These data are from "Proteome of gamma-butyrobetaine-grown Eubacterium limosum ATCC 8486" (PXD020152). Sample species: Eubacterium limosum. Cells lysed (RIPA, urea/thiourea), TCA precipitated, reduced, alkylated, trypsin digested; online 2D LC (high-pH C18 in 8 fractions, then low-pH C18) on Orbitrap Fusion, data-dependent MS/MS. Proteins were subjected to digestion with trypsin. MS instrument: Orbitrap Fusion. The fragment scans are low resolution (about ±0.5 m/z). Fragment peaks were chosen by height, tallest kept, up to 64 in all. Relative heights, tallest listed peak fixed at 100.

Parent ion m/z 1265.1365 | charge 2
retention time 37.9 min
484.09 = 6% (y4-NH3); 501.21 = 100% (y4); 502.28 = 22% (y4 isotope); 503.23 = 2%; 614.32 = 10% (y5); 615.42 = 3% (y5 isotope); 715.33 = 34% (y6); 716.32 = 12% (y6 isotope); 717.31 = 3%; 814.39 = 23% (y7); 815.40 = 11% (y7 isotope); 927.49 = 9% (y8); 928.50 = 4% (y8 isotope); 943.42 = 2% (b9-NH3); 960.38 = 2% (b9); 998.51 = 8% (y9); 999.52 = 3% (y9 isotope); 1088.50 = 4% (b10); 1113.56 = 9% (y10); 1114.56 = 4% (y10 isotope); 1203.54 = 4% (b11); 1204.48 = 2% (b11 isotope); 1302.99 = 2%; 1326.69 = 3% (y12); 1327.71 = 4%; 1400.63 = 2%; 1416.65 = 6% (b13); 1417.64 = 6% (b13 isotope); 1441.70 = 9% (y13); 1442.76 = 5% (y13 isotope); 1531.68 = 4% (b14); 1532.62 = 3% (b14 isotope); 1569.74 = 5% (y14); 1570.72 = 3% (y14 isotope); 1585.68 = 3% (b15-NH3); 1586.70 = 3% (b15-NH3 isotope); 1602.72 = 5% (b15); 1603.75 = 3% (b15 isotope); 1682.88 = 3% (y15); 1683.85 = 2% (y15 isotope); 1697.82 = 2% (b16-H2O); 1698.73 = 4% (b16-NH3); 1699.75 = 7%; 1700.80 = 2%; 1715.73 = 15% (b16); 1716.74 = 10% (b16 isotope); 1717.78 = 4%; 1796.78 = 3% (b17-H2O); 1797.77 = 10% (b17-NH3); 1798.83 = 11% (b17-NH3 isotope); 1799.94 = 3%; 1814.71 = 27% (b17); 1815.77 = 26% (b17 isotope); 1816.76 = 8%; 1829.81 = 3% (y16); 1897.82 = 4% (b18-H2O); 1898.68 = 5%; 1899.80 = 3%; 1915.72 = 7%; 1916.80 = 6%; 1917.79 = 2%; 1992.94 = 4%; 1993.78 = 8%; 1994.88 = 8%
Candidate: NAQIASDFLQDNVDALVTIPNDR, very high, 99%
Mods: none
Precursor error: +3.1 ppm
Protein's organism: Eubacterium limosum
Precursor neutral mass: 2528.258 Da
Order not shown by the fragments: N1-D7, N12-V13, P20-R23